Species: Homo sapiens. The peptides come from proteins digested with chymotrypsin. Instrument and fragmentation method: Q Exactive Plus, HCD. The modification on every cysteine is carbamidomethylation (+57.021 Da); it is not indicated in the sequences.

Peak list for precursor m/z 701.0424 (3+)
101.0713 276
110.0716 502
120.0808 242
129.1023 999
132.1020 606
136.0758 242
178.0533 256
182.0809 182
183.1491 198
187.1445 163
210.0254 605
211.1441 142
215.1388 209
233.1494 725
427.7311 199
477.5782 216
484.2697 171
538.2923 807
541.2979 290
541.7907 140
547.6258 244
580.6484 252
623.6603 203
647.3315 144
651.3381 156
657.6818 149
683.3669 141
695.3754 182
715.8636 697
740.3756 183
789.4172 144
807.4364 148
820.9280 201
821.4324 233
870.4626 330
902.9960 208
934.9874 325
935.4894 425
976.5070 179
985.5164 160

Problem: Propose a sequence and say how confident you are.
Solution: M[Oxidation]AKKHLEINPDHPIVETL, probable

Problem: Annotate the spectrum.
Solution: Imm-H = 110.07 | y1 = 132.10 | PI-CO internal = 183.15 | PI internal = 211.14 | y2-H2O = 215.14 | y2 = 233.15 | b7²⁺ = 427.73 | b8²⁺ = 484.27 | b9²⁺ = 541.30 | b11²⁺ = 647.33 | prec-NH3³⁺ = 695.38 | b12²⁺ = 715.86 | b14²⁺ = 820.93 | b14²⁺ iso1 = 821.43 | b15²⁺ = 870.46 | b16²⁺ = 934.99 | b16²⁺ iso1 = 935.49 | b17-H2O²⁺ = 976.51 | b17²⁺ = 985.52

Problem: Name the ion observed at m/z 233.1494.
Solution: m/z 233.1494 is identified as y2, representing the last 2 residues (TL), charge 1+.